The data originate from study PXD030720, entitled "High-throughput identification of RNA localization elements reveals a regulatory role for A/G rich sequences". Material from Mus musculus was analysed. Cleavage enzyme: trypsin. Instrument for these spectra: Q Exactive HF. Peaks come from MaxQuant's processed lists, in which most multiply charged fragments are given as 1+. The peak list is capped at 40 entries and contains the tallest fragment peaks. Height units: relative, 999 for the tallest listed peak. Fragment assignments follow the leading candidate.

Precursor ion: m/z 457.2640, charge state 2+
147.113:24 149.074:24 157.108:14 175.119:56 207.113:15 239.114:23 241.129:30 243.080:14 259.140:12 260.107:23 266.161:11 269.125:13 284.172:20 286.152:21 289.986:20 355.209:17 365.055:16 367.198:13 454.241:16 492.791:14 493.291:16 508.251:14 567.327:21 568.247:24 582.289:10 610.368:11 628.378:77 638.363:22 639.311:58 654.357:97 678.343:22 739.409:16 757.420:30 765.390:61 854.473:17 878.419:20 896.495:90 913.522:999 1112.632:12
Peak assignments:
157.108: y1-H2O+
175.119: y1+
259.140: y2-NH3+
269.125: b2-NH3+
286.152: b2+
355.209: a3+
454.241: b4+
567.327: b5+
610.368: y6-H2O+
628.378: y6+
638.363: b6+
739.409: b7+
757.420: y7+
913.522: parent+
Call: REPALATR 0.99
Modifications: none; Chemical formula: C38H68N14O12; Share of listed intensity explained: 66%; Backbone bonds with an ion: 6 of 7; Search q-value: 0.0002; Protein match: Microtubule-associated protein 1S (Map1s, Q8C052); Residues: 492-499